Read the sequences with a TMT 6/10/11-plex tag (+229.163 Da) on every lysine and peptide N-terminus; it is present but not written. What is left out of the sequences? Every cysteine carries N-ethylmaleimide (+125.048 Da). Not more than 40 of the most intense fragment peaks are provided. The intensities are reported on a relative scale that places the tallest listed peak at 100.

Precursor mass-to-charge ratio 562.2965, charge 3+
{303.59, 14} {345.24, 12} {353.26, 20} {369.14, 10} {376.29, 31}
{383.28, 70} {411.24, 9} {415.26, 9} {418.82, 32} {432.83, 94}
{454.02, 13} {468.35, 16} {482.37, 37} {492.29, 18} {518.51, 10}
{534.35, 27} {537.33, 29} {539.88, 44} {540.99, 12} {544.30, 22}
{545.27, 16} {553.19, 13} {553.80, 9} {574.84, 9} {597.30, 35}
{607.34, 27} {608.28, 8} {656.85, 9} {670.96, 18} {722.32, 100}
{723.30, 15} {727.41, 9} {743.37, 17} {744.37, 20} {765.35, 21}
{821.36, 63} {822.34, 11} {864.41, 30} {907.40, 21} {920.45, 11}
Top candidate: HGICVVDDFLGR
Confidence: 99%
Runners-up: none found
Molecular formula: C72[13C]4H118N19[15N]O21S
Monoisotopic mass: 1683.8606 Da
Precursor mass error: +4.2 ppm
Explained intensity: 68%
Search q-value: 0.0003
Peak identities: 345.24 -> y3, 383.28 -> b4++, 411.24 -> y7++, 432.83 -> b5++, 482.37 -> b6++, 492.29 -> y4, 537.33 -> b3, 539.88 -> b7++, 574.84 -> y9++, 597.30 -> b8++, 607.34 -> y5, 608.28 -> y5 isotope, 670.96 -> b9++, 722.32 -> y6, 723.30 -> y6 isotope, 727.41 -> b10++, 765.35 -> b4, 821.36 -> y7, 822.34 -> y7 isotope, 864.41 -> b5, 920.45 -> y8

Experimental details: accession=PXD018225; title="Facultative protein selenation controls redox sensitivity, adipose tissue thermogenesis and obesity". Source species: Mus musculus. Cleavage enzyme: trypsin. Recorded with CID fragmentation (instrument: LTQ Orbitrap Velos). Low-resolution MS/MS; allow 0.5 m/z on fragment masses.